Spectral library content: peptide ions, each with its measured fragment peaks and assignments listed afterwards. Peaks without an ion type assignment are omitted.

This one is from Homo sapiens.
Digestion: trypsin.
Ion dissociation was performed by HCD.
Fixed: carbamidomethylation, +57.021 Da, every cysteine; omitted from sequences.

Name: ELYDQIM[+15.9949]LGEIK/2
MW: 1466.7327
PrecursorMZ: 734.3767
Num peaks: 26
129.103 10 y1-H2O
130.087 10 y1-NH3
136.076 100 Imm-Y
147.113 23 y1
215.140 71 a2
225.124 23 b2-H2O
243.136 25 b2
244.093 8 DQ internal
251.102 4 YD-CO internal
260.197 41 y2
279.099 28 YD internal
300.157 5 LGE internal
388.189 9 b3-H2O
407.155 19 YDQ internal
446.265 34 y4
503.214 19 b4-H2O
520.240 10 LYDQ internal
559.349 28 y5
642.385 30 y6-CH4SO
706.382 49 y6
755.469 31 y7-CH4SO
819.463 28 y7
930.510 8 y8-NH3
998.552 22 y9-CH4SO
1062.555 29 y9
1161.625 19 y10-CH4SO
Confidence: almost certain, 99%